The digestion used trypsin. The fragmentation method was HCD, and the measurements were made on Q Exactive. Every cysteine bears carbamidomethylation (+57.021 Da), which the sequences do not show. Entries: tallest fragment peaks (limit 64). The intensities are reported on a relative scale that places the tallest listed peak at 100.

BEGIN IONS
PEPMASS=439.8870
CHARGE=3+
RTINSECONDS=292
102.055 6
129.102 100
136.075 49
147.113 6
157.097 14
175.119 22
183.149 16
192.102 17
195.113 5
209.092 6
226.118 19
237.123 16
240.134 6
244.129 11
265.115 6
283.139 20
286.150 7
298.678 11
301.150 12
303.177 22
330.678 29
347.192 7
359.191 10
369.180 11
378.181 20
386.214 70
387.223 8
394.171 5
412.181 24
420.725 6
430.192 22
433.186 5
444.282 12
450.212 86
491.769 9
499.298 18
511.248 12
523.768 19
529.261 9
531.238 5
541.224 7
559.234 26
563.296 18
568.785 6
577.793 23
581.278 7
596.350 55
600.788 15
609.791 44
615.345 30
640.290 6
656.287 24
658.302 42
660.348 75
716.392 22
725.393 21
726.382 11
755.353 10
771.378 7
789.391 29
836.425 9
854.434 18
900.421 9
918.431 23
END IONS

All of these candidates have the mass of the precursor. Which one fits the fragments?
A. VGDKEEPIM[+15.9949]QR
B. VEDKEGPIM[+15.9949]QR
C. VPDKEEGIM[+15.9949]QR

A, sequence VGDKEEPIM[+15.9949]QR.

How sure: firm
What each peak is: 175.12 (y_1) | 303.18 (y_2) | 450.21 (y_3) | 563.30 (y_4) | 660.35 (y_5) | 330.68 (y_5^2) | 789.39 (y_6) | 918.43 (y_7) | 523.77 (y_8^2) | 581.28 (y_9^2) | 609.79 (y_10^2) | 157.10 (b_2) | 529.26 (b_5) | 658.30 (b_6) | 755.35 (b_7) | 378.18 (b_7^2) | 286.15 (y_2-17) | 386.21 (y_3-64) | 433.19 (y_3-17) | 499.30 (y_4-64) | 596.35 (y_5-64) | 298.68 (y_5-64^2) | 725.39 (y_6-64) | 771.38 (y_6-18) | 854.43 (y_7-64) | 900.42 (y_7-18) | 491.77 (y_8-64^2) | 577.79 (y_10-64^2) | 600.79 (y_10-18^2) | 192.10 (b_4-17^2) | 511.25 (b_5-18) | 640.29 (b_6-18) | 369.18 (b_7-18^2) | 129.10 (a_2) | 244.13 (a_3) | 301.15 (GDK internal) | 430.19 (GDKE internal) | 102.06 (imm(E))